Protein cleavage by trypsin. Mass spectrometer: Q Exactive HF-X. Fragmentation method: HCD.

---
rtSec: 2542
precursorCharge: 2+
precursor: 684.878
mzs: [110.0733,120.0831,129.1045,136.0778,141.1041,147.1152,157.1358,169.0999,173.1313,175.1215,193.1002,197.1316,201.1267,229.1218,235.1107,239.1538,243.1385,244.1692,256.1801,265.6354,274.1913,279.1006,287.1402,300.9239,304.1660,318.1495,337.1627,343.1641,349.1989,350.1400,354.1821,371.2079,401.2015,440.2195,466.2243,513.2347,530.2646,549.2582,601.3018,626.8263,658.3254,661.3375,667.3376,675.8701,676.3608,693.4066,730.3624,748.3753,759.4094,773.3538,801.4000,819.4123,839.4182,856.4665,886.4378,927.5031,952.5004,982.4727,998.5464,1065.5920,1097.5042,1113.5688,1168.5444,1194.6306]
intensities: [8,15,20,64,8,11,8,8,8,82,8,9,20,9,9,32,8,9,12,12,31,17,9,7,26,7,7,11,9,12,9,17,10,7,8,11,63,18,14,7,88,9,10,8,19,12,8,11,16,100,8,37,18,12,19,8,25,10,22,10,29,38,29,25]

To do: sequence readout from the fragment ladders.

Precursor (2+) at m/z 684.878: neutral mass 1367.741 Da.

Reading from the C-terminal end, the y series starts at water plus a proton (19.018):
y1 175.1215: +156.1037 = R
y2 304.1660: +129.0445 = E
y? 693.4066: +389.2406 = a gap that this step does not resolve
y? 856.4665: +163.0599 = Y
y? 927.5031: +71.0366 = A
y? 998.5464: +71.0433 = A
y? 1113.5688: +115.0224 = D
Difference between MH+ and the last y ion: 255.18 = tentatively R + V, order unknown

The b series goes from the N-terminus, and its starting value is a proton (1.007):
b2 256.1801: +255.1728 = tentatively R + V, order unknown
b3 371.2079: +115.0278 = D
b? 839.4182: +468.2103 = a gap that this step does not resolve
b? 952.5004: +113.0822 = L/I
b? 1065.5920: +113.0916 = L/I
b? 1194.6306: +129.0386 = E
Delta (MH+ - H2O - last b): 156.11 = R

Joining the ladders at b 839.4182 and y 693.4066: 163.07 = Y

That gives {255.1728}DAAYYLLER; these steps do not settle the rest. L is written for L/I.

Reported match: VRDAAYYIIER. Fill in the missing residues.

The gap of 255.1728 is VR, calculated 255.170.
The whole peptide comes to 1367.720 Da, against 1367.741 measured.

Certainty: 99%
Annotated peaks:
Imm-Y	136.08
y1	175.12
int. AY	235.11
b2-NH3	239.15
int. IE	243.14
b2	256.18
y2-NH3	287.14
y2	304.17
b3-NH3	354.18
b3	371.21
y10-NH3^2	626.83
precursor-H2O^2	675.87
precursor-NH3^2	676.36
y5	693.41
b7	839.42
y6	856.47
y7	927.50
b8	952.50
y8	998.55
b9	1065.59
y9	1113.57
b10	1194.63